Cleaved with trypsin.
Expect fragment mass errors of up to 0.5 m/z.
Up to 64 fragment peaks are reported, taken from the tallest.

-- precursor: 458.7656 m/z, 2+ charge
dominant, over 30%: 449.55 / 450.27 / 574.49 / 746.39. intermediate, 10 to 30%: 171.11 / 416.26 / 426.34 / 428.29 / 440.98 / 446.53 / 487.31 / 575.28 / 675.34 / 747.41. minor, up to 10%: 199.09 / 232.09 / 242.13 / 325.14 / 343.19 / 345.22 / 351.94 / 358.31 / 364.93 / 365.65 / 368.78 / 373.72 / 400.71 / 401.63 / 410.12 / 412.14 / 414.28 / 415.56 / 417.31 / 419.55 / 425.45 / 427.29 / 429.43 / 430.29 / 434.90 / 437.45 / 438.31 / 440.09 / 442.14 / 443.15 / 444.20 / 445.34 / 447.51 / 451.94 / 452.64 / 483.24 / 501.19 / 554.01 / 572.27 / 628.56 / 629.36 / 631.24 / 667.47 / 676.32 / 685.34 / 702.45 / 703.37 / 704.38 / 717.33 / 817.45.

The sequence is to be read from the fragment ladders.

For the precursor at m/z 458.7656 in charge state 2+, the neutral mass is 915.517 Da.

The y ladder begins at 19.018 (water plus a proton) and is read from the C-terminus:
y2 232.09: +213.07 = possibly G + R, or N + V (order not shown)
y3 345.22: +113.13 = L/I
y4 416.26: +71.04 = A
y5 487.31: +71.05 = A
y6 574.49: +87.18 = S
y7 675.34: +100.85 = T
y8 746.39: +71.05 = A
y9 817.45: +71.06 = A
How far from the last y ion to MH+? 99.07 = V

In the b series, reading runs from the N-terminus and begins at a proton (1.007):
b2 171.11: +170.10 = possibly A + V, or G + L/I (order not shown)
b3 242.13: +71.02 = A
b4 343.19: +101.06 = T
b6 501.19: +158.00 = possibly A + S, or G + T (order not shown)
b7 572.27: +71.08 = A
b8 685.34: +113.07 = L/I
Spacing between the final b ion and MH+ minus water: 213.17 = possibly G + R, or N + V (order not shown)

These steps get as far as VAATSAAL[gap 213.07], leaving the gaps open. I and L are not distinguished.

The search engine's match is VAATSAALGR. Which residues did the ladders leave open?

213.07: GR, 213.123 by calculation
Its calculated mass is 915.514 Da, and the precursor gives 915.517.

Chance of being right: 99%
Peak identities:
171.11  b2
232.09  y2
242.13  b3
325.14  b4-H2O
343.19  b4
345.22  y3
412.14  b5-H2O
416.26  y4
417.31  y4 isotope
449.55  p-H2O²⁺
483.24  b6-H2O
487.31  y5
501.19  b6
572.27  b7
574.49  y6
667.47  b8-H2O
675.34  y7
676.32  y7 isotope
685.34  b8
746.39  y8
747.41  y8 isotope
817.45  y9